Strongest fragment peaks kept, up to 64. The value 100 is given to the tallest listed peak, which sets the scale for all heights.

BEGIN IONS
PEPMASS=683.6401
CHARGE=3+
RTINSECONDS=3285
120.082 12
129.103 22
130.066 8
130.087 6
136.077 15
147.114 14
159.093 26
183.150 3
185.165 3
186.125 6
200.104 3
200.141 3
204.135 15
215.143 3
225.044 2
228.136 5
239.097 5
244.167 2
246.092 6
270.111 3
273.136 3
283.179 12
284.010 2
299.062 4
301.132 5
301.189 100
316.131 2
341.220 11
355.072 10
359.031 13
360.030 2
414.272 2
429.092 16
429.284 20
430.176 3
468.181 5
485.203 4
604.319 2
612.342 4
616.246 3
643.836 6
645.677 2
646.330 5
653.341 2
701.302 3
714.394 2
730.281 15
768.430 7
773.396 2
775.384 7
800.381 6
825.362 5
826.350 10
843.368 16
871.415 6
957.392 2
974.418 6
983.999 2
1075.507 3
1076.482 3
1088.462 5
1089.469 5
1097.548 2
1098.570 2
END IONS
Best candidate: NPDGTMNLMN(deam)WEC(cam)AIPGK (0.55); NPDGTMNLMNWEC(cam)AIPGK with an M+1 precursor (0.45)
The extra dalton could be deamidation or an isotope peak.
Source protein: SUMO-conjugating enzyme UBC9 (UBE2I, P63279)
Precursor neutral mass: 2047.898 Da
Peak identities for the leading candidate:
- y1, 147.11
- y2, 204.14
- y3, 301.19
- y4, 414.27
- y9, 1075.51
- b5, 485.20
- b6, 616.25
- b7, 730.28
- b8, 843.37
- b9, 974.42
- y1-H2O, 129.10
- y1-NH3, 130.09
- y2-H2O, 186.13
- y3-H2O, 283.18
- b5-NH3, 468.18
- b8-H2O, 825.36
- b8-NH3, 826.35
- b9-NH3, 957.39
- internal-NL-CO, 200.14
- internal-NL, 228.14
- internal-MN, 246.09
- internal-PDG, 270.11
- internal-WE, 316.13
- imm. W, 159.09

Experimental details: organism=Homo sapiens. Digestion protease: trypsin. Fragmentation: HCD.